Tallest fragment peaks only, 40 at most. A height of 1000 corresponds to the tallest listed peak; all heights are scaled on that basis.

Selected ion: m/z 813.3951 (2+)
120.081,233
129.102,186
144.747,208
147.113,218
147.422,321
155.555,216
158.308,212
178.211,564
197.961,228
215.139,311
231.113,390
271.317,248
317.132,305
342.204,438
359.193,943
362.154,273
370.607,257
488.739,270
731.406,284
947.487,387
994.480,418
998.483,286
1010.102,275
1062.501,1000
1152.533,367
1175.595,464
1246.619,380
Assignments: 147.113 [y1 +K]; 731.406 [y6]; 947.487 [y8 +SE]; 1062.501 [y9 +D]; 1175.595 [y10 +L]; 1246.619 [y11 +A]; 129.102 [y1-H2O]; 231.113 [b2-H2O]; 362.154 [b3-H2O]; 120.081 [immonium F]
Match: FTMALDSEQNTIQK
Est. probability: 90%
Modified residues: none | Molecular formula: C69H112N18O25S | Precursor error: -0.6 ppm | Matched intensity: 39% | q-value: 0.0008 | Stretches of unproven order: F1-M3, S7-E8, Q9-Q13

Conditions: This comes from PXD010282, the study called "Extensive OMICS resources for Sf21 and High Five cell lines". The study covers Spodoptera frugiperda and Trichoplusia ni. The sample: strain: High Five; material: cells; extract: tryptic peptides, high pH reversed-phase prefractionated; method: MaxQuant Andromeda peak list, HCD FTMS. The proteins underwent trypsin digestion. Peaks come from MaxQuant's processed lists, in which most multiply charged fragments are given as 1+.